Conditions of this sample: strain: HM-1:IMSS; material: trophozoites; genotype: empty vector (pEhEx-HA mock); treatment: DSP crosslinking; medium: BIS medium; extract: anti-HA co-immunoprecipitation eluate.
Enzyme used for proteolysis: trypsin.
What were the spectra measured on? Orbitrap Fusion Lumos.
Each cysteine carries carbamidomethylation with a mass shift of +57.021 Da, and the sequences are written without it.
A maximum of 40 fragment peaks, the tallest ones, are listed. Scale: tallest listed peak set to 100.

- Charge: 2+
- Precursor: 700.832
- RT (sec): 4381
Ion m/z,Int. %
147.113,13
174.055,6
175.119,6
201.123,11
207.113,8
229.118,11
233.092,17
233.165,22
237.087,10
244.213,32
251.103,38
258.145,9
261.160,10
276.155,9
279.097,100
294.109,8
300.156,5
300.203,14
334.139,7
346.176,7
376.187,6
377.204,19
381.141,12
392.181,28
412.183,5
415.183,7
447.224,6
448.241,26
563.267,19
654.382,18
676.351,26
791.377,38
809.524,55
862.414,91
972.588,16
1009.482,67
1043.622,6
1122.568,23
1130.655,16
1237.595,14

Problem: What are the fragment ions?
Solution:
147.113 → y1
276.155 → y2
377.204 → y3
448.241 → y4
563.267 → y5
676.351 → y6
791.377 → y7
862.414 → y8
1009.482 → y9
1122.568 → y10
1237.595 → y11
279.097 → b2
392.181 → b3
258.145 → y2-H2O
251.103 → a2
201.123 → DL-CO internal
229.118 → DL internal
233.165 → LF-CO internal
261.160 → LF internal
300.156 → ADL internal
334.139 → FAD internal
376.187 → DLF internal
415.183 → ADLD internal
447.224 → DLFA internal

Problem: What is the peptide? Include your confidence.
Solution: YDLFADLDATEK, very strong
Apparently also in the isolation window: DGVSAYPTILPIR (2+), giving y1 175.119, y7 809.524, y8 972.588, y9 1043.622, y10 1130.655